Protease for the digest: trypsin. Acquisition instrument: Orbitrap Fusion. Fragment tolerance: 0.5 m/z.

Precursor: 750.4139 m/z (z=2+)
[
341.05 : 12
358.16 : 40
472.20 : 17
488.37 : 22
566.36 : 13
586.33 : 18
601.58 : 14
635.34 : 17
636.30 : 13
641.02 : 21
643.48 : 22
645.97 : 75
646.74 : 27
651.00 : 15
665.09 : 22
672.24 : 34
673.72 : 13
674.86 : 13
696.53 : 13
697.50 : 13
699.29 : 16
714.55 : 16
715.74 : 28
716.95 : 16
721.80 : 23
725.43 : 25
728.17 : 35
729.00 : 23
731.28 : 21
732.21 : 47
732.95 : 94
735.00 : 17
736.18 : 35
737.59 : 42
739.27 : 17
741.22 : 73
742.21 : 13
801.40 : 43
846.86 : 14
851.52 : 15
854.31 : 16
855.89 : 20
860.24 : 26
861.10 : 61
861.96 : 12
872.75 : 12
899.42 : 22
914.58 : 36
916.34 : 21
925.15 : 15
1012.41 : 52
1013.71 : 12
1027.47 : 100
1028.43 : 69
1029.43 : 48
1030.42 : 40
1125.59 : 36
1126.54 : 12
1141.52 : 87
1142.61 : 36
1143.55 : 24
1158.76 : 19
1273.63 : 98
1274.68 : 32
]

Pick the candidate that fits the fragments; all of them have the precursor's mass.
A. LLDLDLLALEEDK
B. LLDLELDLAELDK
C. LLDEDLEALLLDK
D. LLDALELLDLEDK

Choose C, LLDEDLEALLLDK.

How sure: 99%
Peak assignments: 488.37: y4, 586.33: b5, 672.24: y6, 699.29: b6, 741.22: parent-H2O^2, 801.40: y7, 899.42: b8, 914.58: y8, 1012.41: b9, 1125.59: b10, 1126.54: b10 13C, 1158.76: y10, 1273.63: y11, 1274.68: y11 13C